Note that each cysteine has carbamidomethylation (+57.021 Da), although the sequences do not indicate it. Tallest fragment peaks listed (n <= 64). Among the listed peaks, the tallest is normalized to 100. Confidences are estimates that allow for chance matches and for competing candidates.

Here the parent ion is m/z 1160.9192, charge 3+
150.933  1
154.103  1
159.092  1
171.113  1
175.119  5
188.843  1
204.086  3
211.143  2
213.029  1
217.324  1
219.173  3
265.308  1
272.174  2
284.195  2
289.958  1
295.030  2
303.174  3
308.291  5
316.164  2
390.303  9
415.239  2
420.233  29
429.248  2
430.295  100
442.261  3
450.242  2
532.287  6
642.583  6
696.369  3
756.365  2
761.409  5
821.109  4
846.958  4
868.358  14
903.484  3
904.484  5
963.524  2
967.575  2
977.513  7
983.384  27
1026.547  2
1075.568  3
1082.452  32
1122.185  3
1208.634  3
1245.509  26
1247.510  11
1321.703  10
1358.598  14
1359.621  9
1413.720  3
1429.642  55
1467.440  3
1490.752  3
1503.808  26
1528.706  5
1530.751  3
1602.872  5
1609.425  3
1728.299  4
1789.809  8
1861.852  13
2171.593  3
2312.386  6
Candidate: LPAFVGQWTHLALSVAGGFVALYVDCEEFQR (confidence 99%)
Theoretical neutral mass: 3479.7336 Da | Error: +0.6 ppm | Backbone bonds with an ion: 16 of 30 | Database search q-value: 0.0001 | Protein's organism: Homo sapiens | Measured neutral mass: 3479.736 Da
Annotation: 1429.64 = y11 | 1082.45 = y8 | 983.38 = y7 | 1245.51 = y9 | 1503.81 = b14-H2O | 868.36 = y6 | 1358.60 = y10 | 1321.70 = b12 | 1789.81 = y15 | 175.12 = y1 | 1602.87 = b15-H2O | 1528.71 = y12 | 761.41 = b14 2+ | 696.37 = b7-NH3 | 903.48 = b18 2+ | 303.17 = y2 | 1026.55 = b20 2+ | 211.14 = b2 | 450.24 = y3 | 429.25 = b4 | 316.16 = int(PAF) | 284.20 = int(VAL) | 159.09 = Imm-W | 171.11 = int(VA)

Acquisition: Species of origin: Homo sapiens. FFPE kidney sections on PEN slides, deparaffinized; glomeruli laser-microdissected; proteins extracted by heating at 98°C in Tris/zwittergent, reduced with TCEP, alkylated with iodoacetamide, digested with trypsin/LysC; label-free LC-MS/MS on Q Exactive. Conditions of this sample: material: kidney glomeruli (laser-microdissected, FFPE biopsy); clinical group: membranous nephropathy. The digesting enzyme was trypsin. MS instrument: Q Exactive.